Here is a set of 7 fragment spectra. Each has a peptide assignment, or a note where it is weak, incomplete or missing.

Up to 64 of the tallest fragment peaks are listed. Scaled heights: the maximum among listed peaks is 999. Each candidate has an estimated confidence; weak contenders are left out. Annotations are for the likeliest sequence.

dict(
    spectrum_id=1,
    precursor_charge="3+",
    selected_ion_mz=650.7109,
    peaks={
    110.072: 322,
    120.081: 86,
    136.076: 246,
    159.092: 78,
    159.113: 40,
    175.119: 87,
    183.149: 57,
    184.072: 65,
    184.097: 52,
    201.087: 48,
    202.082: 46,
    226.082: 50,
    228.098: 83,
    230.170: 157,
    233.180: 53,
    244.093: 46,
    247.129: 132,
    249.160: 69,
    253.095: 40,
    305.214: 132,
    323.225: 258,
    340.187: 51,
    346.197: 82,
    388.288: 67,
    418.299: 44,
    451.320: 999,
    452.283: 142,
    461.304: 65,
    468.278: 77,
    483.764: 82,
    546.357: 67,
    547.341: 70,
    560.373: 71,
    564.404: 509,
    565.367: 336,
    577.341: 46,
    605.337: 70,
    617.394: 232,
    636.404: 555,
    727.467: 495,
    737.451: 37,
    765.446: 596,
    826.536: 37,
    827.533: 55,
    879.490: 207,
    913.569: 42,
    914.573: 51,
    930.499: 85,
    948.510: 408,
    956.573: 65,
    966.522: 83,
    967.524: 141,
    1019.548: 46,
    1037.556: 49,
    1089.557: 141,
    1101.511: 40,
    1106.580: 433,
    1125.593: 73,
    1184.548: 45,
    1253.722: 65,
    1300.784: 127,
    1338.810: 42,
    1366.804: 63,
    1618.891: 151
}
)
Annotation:
  451.320 y1 +K[TMTpro]
  564.404 y2 +I
  727.467 y3 +Y
  826.536 y4 +V
  913.569 y5 +S
  452.283 b1 +[TMTpro]-F
  565.367 b2 +L
  636.404 b3 +A
  765.446 b4 +E
  879.490 b5 +N
  966.522 b6 +S
  1037.556 b7 +A
  948.510 b6-H2O
  1019.548 b7-H2O
  1106.580 b8-H2O
  737.451 a4
  184.072 int(NS-H2O)
  201.087 int(AE)
  202.082 int(NS)
  226.082 int(EN-H2O)
  244.093 int(EN)
  120.081 imm. F
  136.076 imm. Y
  305.214 whole tag
Top candidate: [TMTpro]-FLAENSASVYIK[TMTpro]
Chance of being right: 0.99
Could also be: none close
Formula: C78[13C]14H146N16[15N]4O25 | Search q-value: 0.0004 | From protein: Cullin-3 (CUL3, A0A9F2NHU0) | Residues: 224-235 | Taxon: Python bivittatus

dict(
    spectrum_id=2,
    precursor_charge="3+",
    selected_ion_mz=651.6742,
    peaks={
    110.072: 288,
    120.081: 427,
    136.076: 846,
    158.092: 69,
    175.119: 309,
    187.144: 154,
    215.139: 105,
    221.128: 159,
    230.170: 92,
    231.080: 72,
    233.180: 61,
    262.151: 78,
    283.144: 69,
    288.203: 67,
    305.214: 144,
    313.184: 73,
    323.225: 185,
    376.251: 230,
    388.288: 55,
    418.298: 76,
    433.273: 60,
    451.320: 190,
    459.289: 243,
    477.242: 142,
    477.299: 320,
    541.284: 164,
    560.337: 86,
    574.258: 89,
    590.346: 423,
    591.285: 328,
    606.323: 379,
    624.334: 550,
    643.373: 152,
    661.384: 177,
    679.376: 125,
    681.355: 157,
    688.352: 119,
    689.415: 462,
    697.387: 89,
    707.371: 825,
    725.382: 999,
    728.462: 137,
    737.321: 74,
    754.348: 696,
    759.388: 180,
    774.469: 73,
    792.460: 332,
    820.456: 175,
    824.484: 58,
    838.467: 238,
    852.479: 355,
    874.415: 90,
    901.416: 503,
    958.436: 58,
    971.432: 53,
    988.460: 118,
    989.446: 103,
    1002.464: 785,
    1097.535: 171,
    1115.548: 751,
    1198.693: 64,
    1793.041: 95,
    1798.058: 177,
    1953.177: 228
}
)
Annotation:
  175.119 y1 +R
  262.151 y2 +S
  477.242 y4 +SQ
  591.285 y5 +N
  754.348 y6 +Y
  901.416 y7 +F
  1002.464 y8 +T
  1115.548 y9 +L
  376.251 b1 +[TMTpro]-A
  477.299 b2 +T
  624.334 b3 +M[Oxidation]
  725.382 b4 +T
  838.467 b5 +I
  158.092 y1-NH3
  574.258 y5-NH3
  737.321 y6-NH3
  1097.535 y9-H2O
  459.289 b2-H2O
  560.337 b3-CH4SO
  606.323 b3-H2O
  661.384 b4-CH4SO
  707.371 b4-H2O
  774.469 b5-CH4SO
  820.456 b5-H2O
  697.387 a4
  187.144 int(TI-CO)
  215.139 int(TI)
  120.081 imm. F
  136.076 imm. Y
  305.214 whole tag
Top candidate: [TMTpro]-ATM[Oxidation]TILTFYNSQSR
Chance of being right: 0.99
Could also be: none close
Formula: C79[13C]7H138N20[15N]2O27S | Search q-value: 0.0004 | From protein: Complement C3 (C3, A0A9F2KVZ1) | Residues: 1328-1341 | Taxon: Python bivittatus

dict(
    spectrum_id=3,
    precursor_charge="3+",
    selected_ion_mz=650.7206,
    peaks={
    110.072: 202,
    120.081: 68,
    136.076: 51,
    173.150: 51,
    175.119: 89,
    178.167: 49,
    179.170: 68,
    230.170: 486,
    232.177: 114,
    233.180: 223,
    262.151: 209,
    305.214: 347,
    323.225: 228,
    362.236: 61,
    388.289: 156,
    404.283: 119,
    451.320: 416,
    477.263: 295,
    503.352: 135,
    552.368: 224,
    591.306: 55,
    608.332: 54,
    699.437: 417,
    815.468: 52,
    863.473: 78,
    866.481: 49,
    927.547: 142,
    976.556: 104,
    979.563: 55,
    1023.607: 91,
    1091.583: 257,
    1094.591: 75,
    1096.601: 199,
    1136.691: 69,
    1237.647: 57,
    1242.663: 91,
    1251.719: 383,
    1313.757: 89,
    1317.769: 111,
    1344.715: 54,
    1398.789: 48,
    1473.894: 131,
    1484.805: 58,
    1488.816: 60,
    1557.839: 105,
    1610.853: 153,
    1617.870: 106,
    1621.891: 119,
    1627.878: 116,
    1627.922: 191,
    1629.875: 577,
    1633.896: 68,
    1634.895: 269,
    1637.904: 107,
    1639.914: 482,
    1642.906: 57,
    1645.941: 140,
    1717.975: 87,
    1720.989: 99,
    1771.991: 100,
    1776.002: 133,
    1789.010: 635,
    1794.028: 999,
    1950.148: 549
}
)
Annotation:
  451.320 y1 +K[TMTpro]
  552.368 y2 +T
  699.437 y3 +F
  927.547 y5 +LD
  1473.894 y7 +NK[TMTpro]
  362.236 b1 +[TMTpro]-G
  477.263 b2 +D
  591.306 b3 +N
  1023.607 b4 +K[TMTpro]
  1136.691 b5 +L
  1251.719 b6 +D
  1398.789 b7 +F
  1950.148 p
  120.081 imm. F
  305.214 whole tag
Top candidate: [TMTpro]-GDNK[TMTpro]LDFTK[TMTpro]
Chance of being right: 0.99
Could also be: none close
Formula: C69[13C]21H147N15[15N]6O25 | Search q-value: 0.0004 | From protein: Isoleucine--tRNA ligase, cytoplasmic (IARS, A0A9F3QTX6) | Residues: 974-982 | Taxon: Python bivittatus

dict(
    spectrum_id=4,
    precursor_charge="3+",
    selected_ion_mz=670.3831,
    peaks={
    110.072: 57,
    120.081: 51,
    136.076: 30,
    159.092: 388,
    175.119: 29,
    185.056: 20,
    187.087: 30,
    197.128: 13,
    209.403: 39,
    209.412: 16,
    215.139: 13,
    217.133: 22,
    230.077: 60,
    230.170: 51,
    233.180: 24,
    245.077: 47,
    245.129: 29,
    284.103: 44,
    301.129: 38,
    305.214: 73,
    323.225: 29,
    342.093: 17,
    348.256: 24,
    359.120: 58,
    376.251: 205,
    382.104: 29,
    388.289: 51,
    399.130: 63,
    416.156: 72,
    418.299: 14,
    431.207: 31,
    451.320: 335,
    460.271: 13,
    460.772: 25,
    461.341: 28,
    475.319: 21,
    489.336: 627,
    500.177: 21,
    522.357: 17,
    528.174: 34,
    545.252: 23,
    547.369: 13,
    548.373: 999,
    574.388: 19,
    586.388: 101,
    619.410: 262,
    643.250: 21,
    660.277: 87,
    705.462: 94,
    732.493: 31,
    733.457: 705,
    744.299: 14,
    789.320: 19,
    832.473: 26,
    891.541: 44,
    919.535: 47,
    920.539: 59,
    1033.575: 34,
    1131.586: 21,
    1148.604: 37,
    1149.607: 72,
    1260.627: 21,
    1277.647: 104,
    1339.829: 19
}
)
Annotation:
  451.320 y1 +K[TMTpro]
  548.373 y2 +P
  619.410 y3 +A
  732.493 y4 +I
  376.251 b1 +[TMTpro]-A
  489.336 b2 +L
  586.388 b3 +P
  733.457 b4 +F
  919.535 b5 +W
  1033.575 b6 +N
  1148.604 b7 +D
  1277.647 b8 +E
  1131.586 b7-NH3
  1260.627 b8-NH3
  348.256 a1
  461.341 a2
  705.462 a4
  891.541 a5
  217.133 int(PF-CO)
  230.077 int(ND)
  245.077 int(DE)
  245.129 int(PF)
  301.129 int(WN)
  359.120 int(NDE)
  416.156 int(WND)
  431.207 int(PFW)
  545.252 int(PFWN)
  660.277 int(PFWND)
  789.320 int(PFWNDE)
  120.081 imm. F
  159.092 imm. W
  305.214 whole tag
Top candidate: [TMTpro]-ALPFWNDEIAPK[TMTpro]
Chance of being right: 0.99
Could also be: none close
Formula: C83[13C]14H147N17[15N]4O24 | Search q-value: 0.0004 | From protein: Phosphoglycerate mutase (PGAM2, A0A9F2MVB1) | Residues: 163-174 | Taxon: Python bivittatus

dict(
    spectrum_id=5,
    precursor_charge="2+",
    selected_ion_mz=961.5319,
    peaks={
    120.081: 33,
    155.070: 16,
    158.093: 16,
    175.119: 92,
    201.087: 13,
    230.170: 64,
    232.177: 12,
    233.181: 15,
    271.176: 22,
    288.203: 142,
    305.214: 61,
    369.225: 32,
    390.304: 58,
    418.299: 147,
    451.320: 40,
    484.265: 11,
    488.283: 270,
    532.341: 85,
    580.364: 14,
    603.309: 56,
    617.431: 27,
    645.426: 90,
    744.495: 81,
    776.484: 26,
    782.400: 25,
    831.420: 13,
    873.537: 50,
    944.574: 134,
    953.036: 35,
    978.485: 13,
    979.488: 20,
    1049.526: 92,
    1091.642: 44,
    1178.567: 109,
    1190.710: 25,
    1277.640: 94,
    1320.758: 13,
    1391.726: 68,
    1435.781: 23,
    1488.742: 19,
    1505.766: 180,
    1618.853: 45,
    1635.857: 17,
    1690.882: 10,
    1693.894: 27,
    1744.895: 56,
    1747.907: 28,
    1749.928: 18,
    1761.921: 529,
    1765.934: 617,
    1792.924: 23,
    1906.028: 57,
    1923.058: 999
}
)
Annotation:
  175.119 y1 +R
  288.203 y2 +L
  488.283 y4 +AE
  603.309 y5 +D
  831.420 y7 +VE
  978.485 y8 +F
  1049.526 y9 +A
  1178.567 y10 +E
  1277.640 y11 +V
  418.299 b1 +[TMTpro]-L
  532.341 b2 +N
  645.426 b3 +L
  744.495 b4 +V
  873.537 b5 +E
  944.574 b6 +A
  1091.642 b7 +F
  1190.710 b8 +V
  158.093 y1-NH3
  271.176 y2-NH3
  390.304 a1
  617.431 a3
  120.081 imm. F
  305.214 whole tag
Top candidate: [TMTpro]-LNLVEAFVEDAELR
Chance of being right: 0.99
Could also be: none close
Formula: C80[13C]7H141N19[15N]2O27 | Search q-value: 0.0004 | From protein: DNA mismatch repair protein (MSH2, A0A9F2NCJ2) | Residues: 367-380 | Taxon: Python bivittatus

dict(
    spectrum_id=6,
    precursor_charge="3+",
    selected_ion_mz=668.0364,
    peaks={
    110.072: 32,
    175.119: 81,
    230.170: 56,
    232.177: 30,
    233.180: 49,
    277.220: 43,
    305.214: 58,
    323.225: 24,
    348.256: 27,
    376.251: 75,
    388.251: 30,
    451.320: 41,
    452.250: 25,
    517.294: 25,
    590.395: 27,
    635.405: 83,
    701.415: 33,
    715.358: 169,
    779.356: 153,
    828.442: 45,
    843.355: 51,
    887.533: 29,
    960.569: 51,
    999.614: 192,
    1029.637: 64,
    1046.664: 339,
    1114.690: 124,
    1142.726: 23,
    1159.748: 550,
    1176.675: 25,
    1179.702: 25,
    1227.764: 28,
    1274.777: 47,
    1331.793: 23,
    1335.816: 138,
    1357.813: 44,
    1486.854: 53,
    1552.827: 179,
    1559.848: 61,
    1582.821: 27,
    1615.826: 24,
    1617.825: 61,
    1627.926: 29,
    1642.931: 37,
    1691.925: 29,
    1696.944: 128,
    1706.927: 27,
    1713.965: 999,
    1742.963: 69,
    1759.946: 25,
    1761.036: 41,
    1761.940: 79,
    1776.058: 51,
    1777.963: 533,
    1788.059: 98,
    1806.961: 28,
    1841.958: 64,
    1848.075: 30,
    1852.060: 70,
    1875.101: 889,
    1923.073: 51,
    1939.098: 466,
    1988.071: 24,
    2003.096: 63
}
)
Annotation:
  175.119 y1 +R
  1046.664 y6
  1159.748 y7 +I
  1274.777 y8 +D
  452.250 b1 +[TMTpro]-M[Oxidation]
  843.355 b4 +EM[Oxidation]D
  590.395 y2-NH3
  1029.637 y6-NH3
  1142.726 y7-NH3
  1357.813 y9-CH4SO
  1486.854 y10-CH4SO
  517.294 b2-CH4SO
  779.356 b4-CH4SO
  305.214 whole tag
Top candidate: [TMTpro]-M[Oxidation]EM[Oxidation]DIPTQIK[TMTpro]R
Chance of being right: 0.99
Could also be: none close
Formula: C73[13C]14H150N18[15N]4O26S2 | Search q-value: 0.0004 | From protein: Titin (TTN, A0A9F5I8Y1) | Residues: 786-796 | Taxon: Python bivittatus

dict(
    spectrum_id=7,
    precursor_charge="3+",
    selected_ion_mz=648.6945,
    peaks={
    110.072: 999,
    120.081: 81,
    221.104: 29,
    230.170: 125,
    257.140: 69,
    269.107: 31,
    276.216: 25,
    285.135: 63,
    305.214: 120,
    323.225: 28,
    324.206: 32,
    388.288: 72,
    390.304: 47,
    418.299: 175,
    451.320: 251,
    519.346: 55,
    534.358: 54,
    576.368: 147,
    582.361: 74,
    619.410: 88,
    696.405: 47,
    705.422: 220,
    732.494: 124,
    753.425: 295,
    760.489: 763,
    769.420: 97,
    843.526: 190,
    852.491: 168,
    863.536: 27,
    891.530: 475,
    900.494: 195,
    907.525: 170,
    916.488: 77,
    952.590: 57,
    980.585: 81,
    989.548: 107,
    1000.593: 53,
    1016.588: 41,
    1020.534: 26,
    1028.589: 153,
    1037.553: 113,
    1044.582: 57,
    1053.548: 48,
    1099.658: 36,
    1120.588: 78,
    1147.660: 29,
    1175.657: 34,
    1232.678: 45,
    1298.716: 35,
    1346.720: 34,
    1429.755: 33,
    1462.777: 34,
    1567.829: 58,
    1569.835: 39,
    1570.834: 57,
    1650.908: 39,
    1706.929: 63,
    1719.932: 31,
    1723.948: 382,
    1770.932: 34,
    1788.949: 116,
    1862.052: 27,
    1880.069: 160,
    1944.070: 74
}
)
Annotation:
  451.320 y1 +K[TMTpro]
  582.361 y2 +M
  696.405 y3 +N
  753.425 y4 +G
  916.488 y5 +Y
  1053.548 y6 +H
  418.299 b1 +[TMTpro]-L
  519.346 b2 +T
  576.368 b3 +G
  760.489 b5 +AI
  891.530 b6 +M
  1028.589 b7 +H
  390.304 a1
  732.494 a5
  863.536 a6
  1000.593 a7
  1944.070 p
  269.107 int(MH)
  110.072 imm. H
  305.214 whole tag
Top candidate: [TMTpro]-LTGAIMHYGNMK[TMTpro]
Chance of being right: 0.60
Could also be: [TMTpro]-LTGAIM[Oxidation]HFGNMK[TMTpro], probability 0.25

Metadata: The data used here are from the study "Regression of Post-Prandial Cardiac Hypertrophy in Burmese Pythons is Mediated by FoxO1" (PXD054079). Taxon: Python bivittatus. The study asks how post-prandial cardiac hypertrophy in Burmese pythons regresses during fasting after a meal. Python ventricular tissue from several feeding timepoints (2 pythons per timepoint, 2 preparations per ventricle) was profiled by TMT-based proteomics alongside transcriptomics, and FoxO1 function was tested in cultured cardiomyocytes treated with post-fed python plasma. Digestion enzyme: trypsin. Acquisition was done on Q Exactive HF-X. The software merged each recognised isotope cluster into one peak at charge 1.